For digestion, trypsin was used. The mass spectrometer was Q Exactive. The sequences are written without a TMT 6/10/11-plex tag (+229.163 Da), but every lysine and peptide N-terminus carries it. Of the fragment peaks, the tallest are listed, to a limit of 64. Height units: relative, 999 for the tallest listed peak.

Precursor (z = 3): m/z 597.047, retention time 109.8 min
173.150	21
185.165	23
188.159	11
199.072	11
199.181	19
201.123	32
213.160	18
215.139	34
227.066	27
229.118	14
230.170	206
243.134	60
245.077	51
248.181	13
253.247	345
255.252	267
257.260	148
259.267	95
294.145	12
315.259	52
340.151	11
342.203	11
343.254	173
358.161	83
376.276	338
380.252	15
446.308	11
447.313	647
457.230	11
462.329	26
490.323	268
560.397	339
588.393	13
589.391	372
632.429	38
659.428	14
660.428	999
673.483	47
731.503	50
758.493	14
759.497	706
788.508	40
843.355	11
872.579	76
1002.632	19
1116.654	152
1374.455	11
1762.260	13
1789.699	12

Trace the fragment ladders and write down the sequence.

For precursor m/z 597.047 and charge 3+: neutral mass 1788.119 Da.

Take water plus a proton (19.018) as the start and read the y series from the C-terminus:
y1 376.276: +357.258 = K(+229.16)
y2 447.313: +71.037 = A
y3 560.397: +113.084 = L/I
y4 673.483: +113.086 = L/I
y5 788.508: +115.025 = D
MH+ - last y ion: 1000.62 = a gap, not read here

b ions read from the N-terminal end; the starting point is a proton (1.007):
b1 343.254: +342.247 = L/I with the terminal +229.16
b2 490.323: +147.069 = F
b3 589.391: +99.068 = V
b4 660.428: +71.037 = A
b5 759.497: +99.069 = V
b6 872.579: +113.082 = L/I
b8 1116.654: +244.075 = possibly D + E, or M(+15.99) + P (order not shown)

The complement of y 788.508 lies 129.05 from b 872.579: E

The matched peptide reads IFVAVIEDLLAK and has a calculated mass of 1788.117 Da. These steps cannot tell L from I.

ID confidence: almost certain
Explained peaks:
376.276  y(1) +K
447.313  y(2) +A
560.397  y(3) +L
673.483  y(4) +L
788.508  y(5) +D
343.254  b(1) +I
490.323  b(2) +F
589.391  b(3) +V
660.428  b(4) +A
759.497  b(5) +V
872.579  b(6) +I
1116.654  b(8) +ED
315.259  a(1)
462.329  a(2)
632.429  a(4)
731.503  a(5)
185.165  internal-VI-CO
201.123  internal-DL-CO
213.160  internal-VI
215.139  internal-IE-CO
227.066  internal-ED-H2O
229.118  internal-DL
243.134  internal-IE
245.077  internal-ED
340.151  internal-IED-H2O
342.203  internal-VIE
358.161  internal-IED
457.230  internal-VIED
230.170  tag ion